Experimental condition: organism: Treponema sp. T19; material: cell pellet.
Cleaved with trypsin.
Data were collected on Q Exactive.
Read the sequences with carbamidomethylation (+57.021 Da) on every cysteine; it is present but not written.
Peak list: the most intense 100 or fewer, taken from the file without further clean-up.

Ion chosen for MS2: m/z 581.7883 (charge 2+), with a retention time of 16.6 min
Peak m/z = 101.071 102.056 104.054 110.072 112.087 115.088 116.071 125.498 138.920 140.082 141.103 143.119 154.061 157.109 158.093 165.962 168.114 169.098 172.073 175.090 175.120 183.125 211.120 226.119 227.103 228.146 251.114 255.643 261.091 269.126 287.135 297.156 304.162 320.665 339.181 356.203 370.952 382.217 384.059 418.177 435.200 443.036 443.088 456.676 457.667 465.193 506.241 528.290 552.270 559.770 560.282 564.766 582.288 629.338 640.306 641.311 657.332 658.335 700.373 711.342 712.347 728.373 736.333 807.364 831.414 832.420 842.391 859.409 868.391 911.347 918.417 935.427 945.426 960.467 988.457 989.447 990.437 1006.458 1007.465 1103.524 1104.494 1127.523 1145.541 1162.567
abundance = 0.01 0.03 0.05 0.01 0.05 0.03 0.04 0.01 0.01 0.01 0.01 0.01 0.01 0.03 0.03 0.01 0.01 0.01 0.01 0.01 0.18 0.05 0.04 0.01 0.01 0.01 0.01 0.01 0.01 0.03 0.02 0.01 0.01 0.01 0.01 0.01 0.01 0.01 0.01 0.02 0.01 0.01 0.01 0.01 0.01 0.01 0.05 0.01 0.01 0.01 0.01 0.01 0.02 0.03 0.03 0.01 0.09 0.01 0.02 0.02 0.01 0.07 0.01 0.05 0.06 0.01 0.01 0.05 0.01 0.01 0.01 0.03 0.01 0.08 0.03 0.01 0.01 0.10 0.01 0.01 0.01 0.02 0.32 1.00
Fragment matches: y1 +R at 175.12 | y2 +E at 304.16 | y3 +M at 435.20 | y4 +A at 506.24 | y6 +TE at 736.33 | y7 +A at 807.36 | y8 +Q at 935.43 | y9 +A at 1006.46 | b2 +RA at 228.15 | b3 +Q at 356.20 | b5 +AT at 528.29 | b6 +E at 657.33 | b7 +A at 728.37 | b8 +M at 859.41 | b9 +E at 988.46 | y1-H2O at 157.11 | y1-NH3 at 158.09 | y2-NH3 at 287.14 | y3-NH3 at 418.18 | y9-NH3 at 989.45 | b2-NH3 at 211.12 | b3-NH3 at 339.18 | b5-H2O^2 at 255.64 | b6-NH3 at 640.31 | b7-NH3 at 711.34 | b8-NH3 at 842.39 | a6 at 629.34 | a7 at 700.37 | a8 at 831.41 | parent at 1162.57 | imm. Q at 101.07 | imm. E at 102.06 | imm. M at 104.05 | imm. R-NH3 at 112.09 | b6-NH3 iso1 at 641.31 | b6 iso1 at 658.34 | b7-NH3 iso1 at 712.35 | a8 iso1 at 832.42 | y9 iso1 at 1007.47
Putative peptide: RAQATEAMER (confidence 99%)
Mods: none; Elemental formula: C45H79N17O17S; Explained intensity: 73%; Protein match: Treponemal membrane protein A (HMPREF9195_01440, A0AA87NPU8); Residues: 257-266